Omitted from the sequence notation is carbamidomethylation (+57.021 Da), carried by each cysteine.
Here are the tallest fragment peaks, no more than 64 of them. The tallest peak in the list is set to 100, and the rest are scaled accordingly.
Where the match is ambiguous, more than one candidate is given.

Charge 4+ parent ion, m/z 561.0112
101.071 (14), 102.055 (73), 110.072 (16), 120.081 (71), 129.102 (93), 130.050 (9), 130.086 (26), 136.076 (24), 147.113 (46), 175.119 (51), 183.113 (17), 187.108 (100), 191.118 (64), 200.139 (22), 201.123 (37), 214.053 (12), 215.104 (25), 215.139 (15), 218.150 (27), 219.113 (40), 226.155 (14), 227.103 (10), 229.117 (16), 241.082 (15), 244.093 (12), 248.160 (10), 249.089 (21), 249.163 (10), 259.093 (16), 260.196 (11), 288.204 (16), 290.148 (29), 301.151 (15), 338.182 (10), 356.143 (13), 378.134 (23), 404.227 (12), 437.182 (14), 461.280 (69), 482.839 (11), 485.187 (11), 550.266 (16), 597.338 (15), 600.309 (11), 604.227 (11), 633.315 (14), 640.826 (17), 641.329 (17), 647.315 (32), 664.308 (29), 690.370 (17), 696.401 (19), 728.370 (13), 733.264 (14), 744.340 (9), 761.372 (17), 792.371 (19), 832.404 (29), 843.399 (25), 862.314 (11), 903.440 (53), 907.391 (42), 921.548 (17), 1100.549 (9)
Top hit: TM[Oxidation]EPEEEVEDDPKVHLEAK (firm, 99%)
Formula: C94H149N23O38S
Calculated monoisotopic mass: 2240.0155 Da
Mass error: +0.1 ppm
Intensity explained: 38%
Bond coverage: 11 of 18
Order not fixed by the main ion series: T1-M2, P4-E5, E9-D11, P12-K13, H15-E17
Assigned peaks:
101.071 14 ?
102.055 73 immonium E
110.072 16 immonium H
120.081 71 ?
129.102 93 y1-18
130.050 9 ?
130.086 26 y1-17
136.076 24 ?
147.113 46 y1
175.119 51 ?
183.113 17 ?
187.108 100 ?
191.118 64 ?
200.139 22 y2-18
201.123 37 y2-17
214.053 12 ?
215.104 25 ?
215.139 15 ?
218.150 27 y2
219.113 40 ?
226.155 14 ?
227.103 10 ?
229.117 16 ?
241.082 15 ?
244.093 12 ?
248.160 10 ?
249.089 21 b2
249.163 10 ?
259.093 16 ?
260.196 11 ?
288.204 16 ?
290.148 29 ?
301.151 15 ?
338.182 10 ?
356.143 13 internal EPE
378.134 23 b3
404.227 12 ?
437.182 14 ?
461.280 69 y8(2+)
482.839 11 ?
485.187 11 internal EPEE
550.266 16 ?
597.338 15 y5
600.309 11 ?
604.227 11 b5
633.315 14 ?
640.826 17 y11(2+)
641.329 17 y11(2+) M+1
647.315 32 ?
664.308 29 ?
690.370 17 y12(2+)
696.401 19 y6
728.370 13 ?
733.264 14 b6
744.340 9 ?
761.372 17 ?
792.371 19 ?
832.404 29 ?
843.399 25 ?
862.314 11 b7
903.440 53 ?
907.391 42 ?
921.548 17 y8
1100.549 9 ?
Probable second peptide in the scan: AFAAQEDLEK, 2+, precursor 561.28. Ions: 219.113 b2, 290.148 b3, 761.372 y6, 832.404 y7, 903.440 y8

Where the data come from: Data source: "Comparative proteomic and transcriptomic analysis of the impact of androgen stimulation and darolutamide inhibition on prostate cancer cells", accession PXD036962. The material is from Homo sapiens. Recorded for this sample: strain: VCaP; material: prostate cancer cell line. Digestion was done with trypsin. Spectra were acquired by HCD fragmentation; the instrument was Q Exactive Plus.